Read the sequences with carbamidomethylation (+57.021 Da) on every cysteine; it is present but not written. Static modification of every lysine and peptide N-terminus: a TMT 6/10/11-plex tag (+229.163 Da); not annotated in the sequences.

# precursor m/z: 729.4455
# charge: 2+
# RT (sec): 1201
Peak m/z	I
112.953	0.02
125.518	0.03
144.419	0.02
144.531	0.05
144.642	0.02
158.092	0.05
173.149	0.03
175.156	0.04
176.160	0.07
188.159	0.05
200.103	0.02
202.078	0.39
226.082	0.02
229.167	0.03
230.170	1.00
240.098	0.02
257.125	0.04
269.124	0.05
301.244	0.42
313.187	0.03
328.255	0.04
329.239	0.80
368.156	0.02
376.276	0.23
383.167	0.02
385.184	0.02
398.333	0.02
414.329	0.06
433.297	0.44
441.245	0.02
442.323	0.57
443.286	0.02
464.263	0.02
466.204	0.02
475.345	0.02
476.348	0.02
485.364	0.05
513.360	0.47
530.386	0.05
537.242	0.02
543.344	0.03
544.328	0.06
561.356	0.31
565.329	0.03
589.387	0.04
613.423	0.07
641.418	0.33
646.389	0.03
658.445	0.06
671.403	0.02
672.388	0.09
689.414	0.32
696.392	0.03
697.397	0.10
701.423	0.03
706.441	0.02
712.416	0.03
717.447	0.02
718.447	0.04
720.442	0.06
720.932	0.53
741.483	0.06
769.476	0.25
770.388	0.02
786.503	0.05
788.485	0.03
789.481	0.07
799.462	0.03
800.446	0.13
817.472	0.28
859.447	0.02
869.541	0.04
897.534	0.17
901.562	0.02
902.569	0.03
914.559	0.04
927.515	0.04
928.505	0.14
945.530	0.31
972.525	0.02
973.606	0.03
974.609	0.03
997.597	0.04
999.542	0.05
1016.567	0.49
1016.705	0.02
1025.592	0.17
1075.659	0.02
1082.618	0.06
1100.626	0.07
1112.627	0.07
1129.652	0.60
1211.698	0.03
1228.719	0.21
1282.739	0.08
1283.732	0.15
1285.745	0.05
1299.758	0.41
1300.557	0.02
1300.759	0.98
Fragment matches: 200.103 [int(AQ)], 230.170 [cleaved tag], 257.125 [int(QQ)], 301.244 [a1], 313.187 [int(LAQ)], 329.239 [b1], 376.276 [y1], 385.184 [int(QQQ)], 414.329 [a2], 433.297 [y2], 441.245 [int(LAQQ)], 442.323 [b2], 485.364 [a3], 513.360 [b3], 543.344 [y3-H2O], 544.328 [y3-NH3], 561.356 [y3], 565.329 [y8++], 613.423 [a4], 641.418 [b4], 671.403 [y4-H2O], 672.388 [y4-NH3], 689.414 [y4], 720.442 [precursor-H2O++], 720.932 [precursor-NH3++], 741.483 [a5], 769.476 [b5], 800.446 [y5-NH3], 817.472 [y5], 869.541 [a6], 897.534 [b6], 928.505 [y6-NH3], 945.530 [y6], 997.597 [a7], 999.542 [y7-NH3], 1016.567 [y7], 1025.592 [b7], 1082.618 [b8], 1112.627 [y8-NH3], 1129.652 [y8]
Assignment: VLAQQQQGK (very high, 99%)
Elemental formula: C58[13C]8H114N16[15N]2O18
Calculated mass: 1456.8768 Da
Precursor mass error: -0.2 ppm
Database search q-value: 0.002
Observed mass: 1456.876 Da

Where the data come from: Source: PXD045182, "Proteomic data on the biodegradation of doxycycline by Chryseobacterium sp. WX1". Sample species: Chryseobacterium sp. P567. Cleavage enzyme: trypsin. Recorded with HCD fragmentation (instrument: Orbitrap Exploris 480).